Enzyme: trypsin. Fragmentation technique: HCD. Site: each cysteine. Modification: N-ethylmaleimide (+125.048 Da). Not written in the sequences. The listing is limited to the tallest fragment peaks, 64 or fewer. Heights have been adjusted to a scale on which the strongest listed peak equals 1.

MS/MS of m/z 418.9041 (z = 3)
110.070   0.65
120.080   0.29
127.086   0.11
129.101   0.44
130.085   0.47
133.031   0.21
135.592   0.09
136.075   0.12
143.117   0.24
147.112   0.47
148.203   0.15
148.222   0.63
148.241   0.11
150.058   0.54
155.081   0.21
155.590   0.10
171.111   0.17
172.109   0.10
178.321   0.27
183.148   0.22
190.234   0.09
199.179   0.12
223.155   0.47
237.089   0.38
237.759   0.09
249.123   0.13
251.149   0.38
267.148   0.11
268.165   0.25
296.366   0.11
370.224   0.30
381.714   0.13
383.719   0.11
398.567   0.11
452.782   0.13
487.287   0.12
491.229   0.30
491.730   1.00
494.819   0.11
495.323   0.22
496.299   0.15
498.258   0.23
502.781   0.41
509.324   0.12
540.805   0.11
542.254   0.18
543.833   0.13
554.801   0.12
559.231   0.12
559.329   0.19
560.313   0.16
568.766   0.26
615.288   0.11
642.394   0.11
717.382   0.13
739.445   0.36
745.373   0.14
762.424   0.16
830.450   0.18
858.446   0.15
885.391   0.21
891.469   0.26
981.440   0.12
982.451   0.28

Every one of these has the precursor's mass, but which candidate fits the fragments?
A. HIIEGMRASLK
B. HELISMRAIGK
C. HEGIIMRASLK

Answer: A

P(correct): 0.99
Annotated peaks: imm H = 110.070, a2 = 223.155, y1 = 147.112, y1-NH3 = 130.085, y1-H2O = 129.101, y9++ = 502.781, b2 = 251.149, y8 = 891.469, b9++ = 498.258, y10++ = 559.329, y7 = 762.424, y7++ = 381.714, b10++ = 554.801